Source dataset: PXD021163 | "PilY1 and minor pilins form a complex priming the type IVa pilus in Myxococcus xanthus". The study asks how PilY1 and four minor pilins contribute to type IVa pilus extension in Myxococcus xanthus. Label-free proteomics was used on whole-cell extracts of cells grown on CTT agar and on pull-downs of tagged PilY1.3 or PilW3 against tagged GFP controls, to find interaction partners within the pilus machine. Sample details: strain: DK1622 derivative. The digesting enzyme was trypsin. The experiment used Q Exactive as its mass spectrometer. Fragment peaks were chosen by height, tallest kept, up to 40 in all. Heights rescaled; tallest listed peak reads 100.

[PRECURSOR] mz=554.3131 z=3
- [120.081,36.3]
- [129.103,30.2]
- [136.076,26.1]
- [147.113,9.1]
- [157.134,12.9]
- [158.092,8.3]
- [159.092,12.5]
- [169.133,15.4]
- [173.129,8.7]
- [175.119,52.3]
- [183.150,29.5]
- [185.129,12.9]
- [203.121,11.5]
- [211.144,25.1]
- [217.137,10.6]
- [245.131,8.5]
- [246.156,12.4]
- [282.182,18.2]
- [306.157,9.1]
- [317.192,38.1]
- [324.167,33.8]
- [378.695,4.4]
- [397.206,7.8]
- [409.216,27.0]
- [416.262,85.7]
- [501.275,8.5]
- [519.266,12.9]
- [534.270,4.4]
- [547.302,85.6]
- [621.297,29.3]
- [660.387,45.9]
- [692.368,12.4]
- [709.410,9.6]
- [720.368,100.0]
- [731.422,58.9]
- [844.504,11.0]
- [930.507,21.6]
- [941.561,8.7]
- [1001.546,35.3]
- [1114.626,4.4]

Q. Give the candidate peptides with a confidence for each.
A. SVHPEAVPLALMVAAR
Conf.: secure

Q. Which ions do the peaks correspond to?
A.
157.13,internal-LA-CO
158.09,y1-NH3+
175.12,y1+
183.15,internal-PL-CO
185.13,internal-LA
211.14,internal-PL
217.14,internal-LM-CO
245.13,internal-LM
246.16,y2+
282.18,internal-PLA
306.16,b3-H2O+
317.19,y3+
324.17,b3+
397.21,internal-PEAV
409.22,b8++
416.26,y4+
501.28,b10++
547.30,y5+
621.30,b6+
660.39,y6+
692.37,a7+
720.37,b7+
731.42,y7+
844.50,y8+
930.51,b9+
941.56,y9+
1001.55,b10+
1114.63,b11+